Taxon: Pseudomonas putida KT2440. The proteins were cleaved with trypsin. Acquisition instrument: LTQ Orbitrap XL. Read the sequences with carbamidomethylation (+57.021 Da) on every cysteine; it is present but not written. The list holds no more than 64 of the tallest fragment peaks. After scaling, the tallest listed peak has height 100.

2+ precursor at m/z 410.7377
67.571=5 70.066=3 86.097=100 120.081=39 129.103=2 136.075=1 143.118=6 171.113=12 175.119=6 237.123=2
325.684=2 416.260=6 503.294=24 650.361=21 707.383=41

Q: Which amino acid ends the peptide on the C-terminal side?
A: R (arginine).

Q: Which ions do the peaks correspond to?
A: {"y1": 175.119, "y3": 416.260, "y4": 503.294, "y5": 650.361, "y5++": 325.684, "y6": 707.383, "b2": 171.113, "a2": 143.118, "Imm-L/I": 86.097, "Imm-F": 120.081}

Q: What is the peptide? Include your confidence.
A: LGFSQLR (99%)

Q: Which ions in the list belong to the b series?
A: b2.

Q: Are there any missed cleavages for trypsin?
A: No.